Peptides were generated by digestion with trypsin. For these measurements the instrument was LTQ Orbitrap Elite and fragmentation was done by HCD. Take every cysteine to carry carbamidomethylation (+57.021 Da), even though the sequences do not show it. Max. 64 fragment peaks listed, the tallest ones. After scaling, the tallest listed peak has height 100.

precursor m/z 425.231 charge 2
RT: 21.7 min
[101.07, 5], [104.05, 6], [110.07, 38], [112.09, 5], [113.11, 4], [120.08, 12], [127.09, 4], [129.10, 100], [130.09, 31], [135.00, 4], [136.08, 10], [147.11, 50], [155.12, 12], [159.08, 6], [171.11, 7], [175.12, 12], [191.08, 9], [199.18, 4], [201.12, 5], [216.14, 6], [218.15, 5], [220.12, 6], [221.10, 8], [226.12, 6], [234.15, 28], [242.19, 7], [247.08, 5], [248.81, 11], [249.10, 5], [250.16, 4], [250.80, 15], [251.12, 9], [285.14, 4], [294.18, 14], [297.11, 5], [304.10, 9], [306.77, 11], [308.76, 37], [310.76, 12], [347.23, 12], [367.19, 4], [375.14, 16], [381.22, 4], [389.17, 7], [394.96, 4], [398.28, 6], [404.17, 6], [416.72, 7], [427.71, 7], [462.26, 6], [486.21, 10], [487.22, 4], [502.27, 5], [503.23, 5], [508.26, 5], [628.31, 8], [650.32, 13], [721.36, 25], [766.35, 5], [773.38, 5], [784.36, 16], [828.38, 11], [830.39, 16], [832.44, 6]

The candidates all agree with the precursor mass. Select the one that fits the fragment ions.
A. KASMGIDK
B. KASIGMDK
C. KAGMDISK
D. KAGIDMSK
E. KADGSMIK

Select C (KAGMDISK). Matched ions (b and y): 3 for A, 3 for B, 7 for C, 4 for D and 3 for E.

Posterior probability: 99%
Peak assignments: 147.11 = y1 | 234.15 = y2 | 347.23 = y3 | 462.26 = y4 | 650.32 = y6 | 721.36 = y7 | 503.23 = b5 | 129.10 = y1-18 | 130.09 = y1-17 | 216.14 = y2-18 | 486.21 = b5-17 | 416.72 = precursor-17^2 | 304.10 = internal GMD | 375.14 = internal AGMD | 104.05 = imm M